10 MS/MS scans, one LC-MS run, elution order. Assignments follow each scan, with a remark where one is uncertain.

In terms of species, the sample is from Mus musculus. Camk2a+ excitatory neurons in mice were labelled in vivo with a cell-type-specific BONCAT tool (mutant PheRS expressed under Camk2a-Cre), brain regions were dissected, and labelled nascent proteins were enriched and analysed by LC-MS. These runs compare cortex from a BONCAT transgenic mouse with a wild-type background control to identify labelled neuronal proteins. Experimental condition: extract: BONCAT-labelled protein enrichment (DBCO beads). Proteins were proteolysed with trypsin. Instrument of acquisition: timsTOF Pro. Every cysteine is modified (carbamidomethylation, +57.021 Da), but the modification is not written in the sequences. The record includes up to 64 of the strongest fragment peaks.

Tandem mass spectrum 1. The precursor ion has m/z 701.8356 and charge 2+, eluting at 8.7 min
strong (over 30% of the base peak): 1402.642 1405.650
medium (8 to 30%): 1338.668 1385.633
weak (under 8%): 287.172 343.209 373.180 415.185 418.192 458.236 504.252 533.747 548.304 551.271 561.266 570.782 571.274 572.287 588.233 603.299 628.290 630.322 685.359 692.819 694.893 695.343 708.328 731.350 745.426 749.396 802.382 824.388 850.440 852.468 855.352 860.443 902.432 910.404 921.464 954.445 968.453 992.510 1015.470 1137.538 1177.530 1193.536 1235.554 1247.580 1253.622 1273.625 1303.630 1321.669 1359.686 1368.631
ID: HQEALEM(+15.99)ISNSK (0.90)
Mods: oxidation on M7; Explained intensity: 8%; Bonds covered: 5 of 11; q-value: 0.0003; Measured neutral mass: 1401.657 Da
Labelled peaks:
mz,ion
548.304,y5
695.343,y6
824.388,y7
1137.538,y10
708.328,b6
855.352,b7
968.453,b8
418.192,y4-NH3
1247.580,y11-H2O
692.819,p-H2O++

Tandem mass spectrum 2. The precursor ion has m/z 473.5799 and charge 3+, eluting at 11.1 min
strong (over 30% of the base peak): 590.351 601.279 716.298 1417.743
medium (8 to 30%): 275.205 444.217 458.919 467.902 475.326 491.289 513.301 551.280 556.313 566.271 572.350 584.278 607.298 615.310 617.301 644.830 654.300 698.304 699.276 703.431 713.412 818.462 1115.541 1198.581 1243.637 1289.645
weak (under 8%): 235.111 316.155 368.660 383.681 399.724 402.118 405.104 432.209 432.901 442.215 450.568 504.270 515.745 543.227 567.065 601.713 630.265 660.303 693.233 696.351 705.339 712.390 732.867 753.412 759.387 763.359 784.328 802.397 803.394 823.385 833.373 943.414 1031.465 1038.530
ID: KGDWNDIDSIKK (0.99)
Mods: none; Explained intensity: 48%; Bonds covered: 6 of 11; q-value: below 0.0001; Measured neutral mass: 1417.718 Da
Labelled peaks:
mz,ion
275.205,y2
475.326,y4
590.351,y5
703.431,y6
818.462,y7
617.301,y10++
601.279,b5
716.298,b6
572.350,y5-H2O
551.280,y9-NH3++
235.111,b4-H2O++
699.276,b6-NH3
467.902,p-NH3+++

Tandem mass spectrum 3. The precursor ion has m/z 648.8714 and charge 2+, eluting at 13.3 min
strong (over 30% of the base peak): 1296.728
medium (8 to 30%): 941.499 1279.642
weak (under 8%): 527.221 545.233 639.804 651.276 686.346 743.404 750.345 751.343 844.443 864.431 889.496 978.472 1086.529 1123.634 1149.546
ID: RNPVVTQLVDR (0.60); or something unlisted (0.40)
Measured neutral mass: 1295.728 Da
Labelled peaks: no assignments

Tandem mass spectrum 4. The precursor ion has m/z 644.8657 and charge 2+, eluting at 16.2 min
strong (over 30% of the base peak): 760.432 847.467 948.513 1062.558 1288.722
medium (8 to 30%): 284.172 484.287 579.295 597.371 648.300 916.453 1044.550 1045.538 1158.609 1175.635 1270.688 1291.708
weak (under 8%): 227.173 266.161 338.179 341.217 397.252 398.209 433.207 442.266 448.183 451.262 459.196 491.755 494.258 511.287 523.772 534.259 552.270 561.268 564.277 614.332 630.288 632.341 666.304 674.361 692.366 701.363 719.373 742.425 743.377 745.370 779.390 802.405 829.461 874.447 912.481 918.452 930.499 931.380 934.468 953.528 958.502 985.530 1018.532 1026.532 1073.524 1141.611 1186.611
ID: LINTSYLSIHK (0.99)
Mods: none; Explained intensity: 74%; Bonds covered: 9 of 10; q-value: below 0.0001; Measured neutral mass: 1287.717 Da
Labelled peaks:
mz,ion
284.172,y2
397.252,y3
484.287,y4
597.371,y5
760.432,y6
847.467,y7
948.513,y8
1062.558,y9
1175.635,y10
227.173,b2
341.217,b3
442.266,b4
692.366,b6
266.161,y2-H2O
742.425,y6-H2O
829.461,y7-H2O
930.499,y8-H2O
1044.550,y9-H2O
1045.538,y9-NH3
1158.609,y10-NH3
511.287,b5-H2O
1288.722,p
338.179,int. SIH
451.262,int. LSIH

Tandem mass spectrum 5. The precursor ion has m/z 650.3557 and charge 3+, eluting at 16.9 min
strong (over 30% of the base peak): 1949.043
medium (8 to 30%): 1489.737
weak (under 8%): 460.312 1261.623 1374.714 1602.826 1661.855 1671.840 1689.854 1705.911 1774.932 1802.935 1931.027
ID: SRPSSRPSSVYGLDLSIK (0.90)
Mods: none; Explained intensity: 98%; Bonds covered: 7 of 17; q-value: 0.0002; Measured neutral mass: 1948.045 Da
Labelled peaks:
mz,ion
460.312,y4
1705.911,y16
1261.623,b12
1374.714,b13
1489.737,b14
1602.826,b15
1689.854,b16
1802.935,b17
1671.840,b16-H2O
1661.855,a16
1774.932,a17
1949.043,p

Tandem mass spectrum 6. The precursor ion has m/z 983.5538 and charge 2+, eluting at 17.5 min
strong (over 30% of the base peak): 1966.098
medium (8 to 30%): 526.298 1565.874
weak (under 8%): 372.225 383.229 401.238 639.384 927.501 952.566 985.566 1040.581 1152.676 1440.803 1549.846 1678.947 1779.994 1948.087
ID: SVTLPASSALSANKIPGPQK (0.90)
Mods: none; Explained intensity: 94%; Bonds covered: 9 of 19; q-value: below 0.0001; Measured neutral mass: 1965.093 Da
Labelled peaks:
mz,ion
372.225,y3
526.298,y5
639.384,y6
952.566,y9
1152.676,y11
1565.874,y16
1678.947,y17
1779.994,y18
401.238,b4
927.501,b10
1440.803,b15
383.229,b4-H2O
1966.098,p

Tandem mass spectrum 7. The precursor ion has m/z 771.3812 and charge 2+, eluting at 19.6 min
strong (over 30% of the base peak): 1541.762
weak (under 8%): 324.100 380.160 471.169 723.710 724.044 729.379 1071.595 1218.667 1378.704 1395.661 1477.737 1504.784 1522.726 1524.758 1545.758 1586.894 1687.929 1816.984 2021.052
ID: YCFPFGRPEGALK (0.90)
Mods: only the fixed ones; Explained intensity: 79%; Bonds covered: 4 of 12; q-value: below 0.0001; Measured neutral mass: 1540.748 Da
Labelled peaks:
mz,ion
1071.595,y10
1218.667,y11
1378.704,y12
324.100,b2
471.169,b3
1395.661,b12
1541.762,p

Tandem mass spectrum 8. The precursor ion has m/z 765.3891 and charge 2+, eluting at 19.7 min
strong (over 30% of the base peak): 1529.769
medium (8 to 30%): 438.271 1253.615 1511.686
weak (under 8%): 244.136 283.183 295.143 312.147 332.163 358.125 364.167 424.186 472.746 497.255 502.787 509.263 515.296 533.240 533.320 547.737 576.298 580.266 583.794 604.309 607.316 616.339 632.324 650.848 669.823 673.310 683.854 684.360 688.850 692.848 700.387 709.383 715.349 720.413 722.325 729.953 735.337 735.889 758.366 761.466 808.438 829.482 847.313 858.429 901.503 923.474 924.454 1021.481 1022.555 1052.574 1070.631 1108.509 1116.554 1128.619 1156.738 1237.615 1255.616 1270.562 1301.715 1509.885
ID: YLSDKDFQCLIK (0.90)
Mods: only the fixed ones; Explained intensity: 51%; Bonds covered: 7 of 11; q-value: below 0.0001; Measured neutral mass: 1528.764 Da
Labelled peaks:
mz,ion
533.320,y4
808.438,y6
923.474,y7
583.794,y9++
1253.615,y10
683.854,y11++
607.316,b5
722.325,b6
1270.562,b10
515.296,y4-H2O
1529.769,p

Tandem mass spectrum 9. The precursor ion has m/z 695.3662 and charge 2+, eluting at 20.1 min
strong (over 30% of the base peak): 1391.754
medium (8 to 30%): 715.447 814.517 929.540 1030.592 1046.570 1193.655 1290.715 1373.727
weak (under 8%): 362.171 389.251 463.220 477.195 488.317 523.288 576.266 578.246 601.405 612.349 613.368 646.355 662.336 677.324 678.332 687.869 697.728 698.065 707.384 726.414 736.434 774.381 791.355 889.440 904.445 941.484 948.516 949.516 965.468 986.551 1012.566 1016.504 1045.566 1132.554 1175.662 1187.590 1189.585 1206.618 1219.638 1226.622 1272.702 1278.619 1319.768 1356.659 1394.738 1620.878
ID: LACPPDYALTLR (0.90)
Mods: only the fixed ones; Explained intensity: 3%; Bonds covered: 4 of 11; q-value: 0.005; Measured neutral mass: 1388.718 Da
Labelled peaks:
mz,ion
389.251,y3
736.434,y6
948.516,y8
1045.566,y9
523.288,y9++
1187.590,y10-H2O

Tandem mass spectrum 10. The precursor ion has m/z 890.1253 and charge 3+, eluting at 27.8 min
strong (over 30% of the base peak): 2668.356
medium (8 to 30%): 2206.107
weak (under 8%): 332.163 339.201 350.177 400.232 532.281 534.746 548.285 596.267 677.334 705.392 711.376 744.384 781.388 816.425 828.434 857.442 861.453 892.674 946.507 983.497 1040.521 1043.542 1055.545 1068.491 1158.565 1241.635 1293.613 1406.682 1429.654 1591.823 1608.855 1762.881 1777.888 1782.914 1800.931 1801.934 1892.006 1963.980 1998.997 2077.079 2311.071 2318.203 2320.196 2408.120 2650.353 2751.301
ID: VSYLEIYNEEVRDLLGKDQTQR (0.90)
Mods: none; Explained intensity: 63%; Bonds covered: 7 of 21; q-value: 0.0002; Measured neutral mass: 2667.354 Da
Labelled peaks:
mz,ion
532.281,y4
1800.931,y15
1963.980,y16
2077.079,y17
2206.107,y18
1241.635,y20++
350.177,b3
705.392,b6
1782.914,y15-H2O
332.163,b3-H2O
2668.356,p
1801.934,y15 iso1